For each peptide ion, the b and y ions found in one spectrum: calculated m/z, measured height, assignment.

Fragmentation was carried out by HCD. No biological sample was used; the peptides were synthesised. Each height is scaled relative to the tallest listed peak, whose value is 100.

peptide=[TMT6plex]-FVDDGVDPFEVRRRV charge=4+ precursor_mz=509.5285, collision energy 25
<peaks>
- 343.233; 2 = y5++
- 353.545; 87 = y8+++
- 377.239; 8 = b1
- 391.888; 18 = y9+++
- 424.911; 10 = y10+++
- 443.918; 22 = y11+++
- 476.307; 22 = b2
- 481.288; 3 = y7++
- 482.260; 12 = y12+++
- 520.602; 4 = y13+++
- 529.815; 99 = y8++
- 587.328; 100 = y9++
- 591.334; 22 = b3
- 636.862; 10 = y10++
- 665.373; 16 = y11++
- 706.361; 14 = b4
- 722.886; 8 = y12++
- 763.382; 60 = b5
- 780.400; 3 = y13++
- 862.451; 5 = b6
- 977.478; 14 = b7
</peaks>

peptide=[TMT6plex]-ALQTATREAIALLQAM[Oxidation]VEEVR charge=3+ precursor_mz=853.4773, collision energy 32
<peaks>
- 175.119; 57 = y1
- 274.187; 100 = y2
- 301.207; 29 = b1
- 403.230; 29 = y3
- 414.291; 14 = b2
- 486.295; 29 = b7++
- 550.817; 14 = b8++
- 586.335; 14 = b9++
- 642.877; 43 = b10++
- 678.396; 71 = b11++
- 734.938; 86 = b12++
- 791.480; 71 = b13++
- 849.413; 14 = y7
- 855.509; 71 = b14++
- 891.028; 57 = b15++
- 964.545; 14 = b16++
- 977.472; 14 = y8
- 1143.122; 14 = b19++
- 1171.663; 14 = b9
- 1203.640; 14 = y10
</peaks>

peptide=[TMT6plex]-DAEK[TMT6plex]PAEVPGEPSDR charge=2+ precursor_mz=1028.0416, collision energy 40
<peaks>
- 175.119; 85 = y1
- 290.146; 6 = y2
- 345.197; 32 = b1
- 377.178; 2 = y3
- 416.234; 15 = b2
- 474.231; 100 = y4
- 545.277; 34 = b3
- 600.337; 27 = b7++
- 603.273; 4 = y5
- 649.871; 9 = b8++
- 660.295; 4 = y6
- 726.909; 2 = b10++
- 755.907; 8 = y12++
- 757.348; 43 = y7
- 791.430; 3 = b11++
- 820.428; 1 = y13++
- 855.947; 15 = y14++
- 856.416; 45 = y8
- 902.535; 41 = b4
- 940.986; 2 = b14++
- 999.588; 6 = b5
- 1056.496; 5 = y10
- 1070.625; 12 = b6
- 1153.548; 48 = y11
- 1199.667; 35 = b7
- 1298.736; 10 = b8
- 1510.806; 5 = y12
- 1581.852; 2 = b11
- 1710.886; 4 = y14
- 1880.964; 2 = b14
</peaks>

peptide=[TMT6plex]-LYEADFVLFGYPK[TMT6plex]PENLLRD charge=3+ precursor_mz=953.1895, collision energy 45
<peaks>
- 290.146; 3 = y2
- 343.254; 33 = b1
- 403.230; 3 = y3
- 506.318; 18 = b2
- 516.314; 3 = y4
- 607.359; 8 = y8++
- 630.357; 9 = y5
- 635.360; 26 = b3
- 655.885; 3 = y9++
- 706.397; 13 = b4
- 821.424; 100 = b5
- 856.452; 11 = y7
- 968.493; 32 = b6
- 1067.561; 12 = b7
- 1180.645; 3 = b8
- 1213.710; 1 = y8
- 1310.763; 5 = y9
- 1530.848; 2 = y11
- 1677.916; 1 = y12
</peaks>

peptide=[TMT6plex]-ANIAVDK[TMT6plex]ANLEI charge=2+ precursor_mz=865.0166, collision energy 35
<peaks>
- 301.207; 44 = b1
- 415.250; 61 = b2
- 528.334; 41 = b3
- 585.866; 33 = b7++
- 599.371; 47 = b4
- 621.385; 32 = b8++
- 678.406; 100 = b9++
- 698.440; 27 = b5
- 734.948; 53 = b10++
- 799.469; 98 = b11++
- 813.467; 67 = b6
- 916.567; 43 = y6
- 1031.593; 18 = y7
- 1130.662; 13 = y8
- 1170.725; 1 = b7
- 1201.699; 20 = y9
- 1314.783; 6 = y10
- 1428.826; 5 = y11
</peaks>